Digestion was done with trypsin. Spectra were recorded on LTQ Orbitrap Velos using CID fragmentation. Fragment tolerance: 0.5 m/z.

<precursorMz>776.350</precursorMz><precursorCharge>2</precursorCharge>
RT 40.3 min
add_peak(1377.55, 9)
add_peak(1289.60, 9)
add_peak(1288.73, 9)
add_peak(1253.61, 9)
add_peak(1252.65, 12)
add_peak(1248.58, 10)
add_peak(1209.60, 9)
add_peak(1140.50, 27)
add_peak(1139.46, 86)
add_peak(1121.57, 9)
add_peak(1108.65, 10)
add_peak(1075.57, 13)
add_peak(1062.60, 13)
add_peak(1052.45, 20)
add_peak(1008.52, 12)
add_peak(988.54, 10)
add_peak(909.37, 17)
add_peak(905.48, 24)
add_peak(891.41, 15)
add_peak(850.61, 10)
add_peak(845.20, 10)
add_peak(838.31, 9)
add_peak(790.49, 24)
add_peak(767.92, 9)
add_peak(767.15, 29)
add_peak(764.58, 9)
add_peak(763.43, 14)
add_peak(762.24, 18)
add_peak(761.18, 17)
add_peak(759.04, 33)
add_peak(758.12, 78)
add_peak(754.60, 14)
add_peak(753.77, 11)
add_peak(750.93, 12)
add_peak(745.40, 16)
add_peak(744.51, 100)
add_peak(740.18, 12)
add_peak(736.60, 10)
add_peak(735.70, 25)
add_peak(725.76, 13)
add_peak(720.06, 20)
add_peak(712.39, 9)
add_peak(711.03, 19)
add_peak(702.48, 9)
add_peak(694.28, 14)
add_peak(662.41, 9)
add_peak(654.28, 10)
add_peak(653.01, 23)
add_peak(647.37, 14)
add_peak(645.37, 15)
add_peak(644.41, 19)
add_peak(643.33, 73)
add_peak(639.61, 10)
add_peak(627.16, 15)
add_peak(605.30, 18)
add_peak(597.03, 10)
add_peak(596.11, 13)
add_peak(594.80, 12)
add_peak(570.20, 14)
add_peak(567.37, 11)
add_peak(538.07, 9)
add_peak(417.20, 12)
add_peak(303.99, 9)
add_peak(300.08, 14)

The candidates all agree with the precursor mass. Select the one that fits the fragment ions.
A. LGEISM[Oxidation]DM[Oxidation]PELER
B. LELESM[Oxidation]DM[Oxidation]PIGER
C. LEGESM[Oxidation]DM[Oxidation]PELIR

Answer: A, LGEISM[Oxidation]DM[Oxidation]PELER.

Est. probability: 90%
Ions assigned: b3+ 300.08; y3+ 417.20; y5+ 643.33; y5+ 13C 644.41; b6+ 647.37; y12++ 720.06; b7+ 762.24; y6+ 790.49; b8-H2O+ 891.41; y7+ 905.48; b8+ 909.37; y8+ 1052.45; y9+ 1139.46; y9+ 13C 1140.50; b11+ 1248.58; y10+ 1252.65; y10+ 13C 1253.61; b12+ 1377.55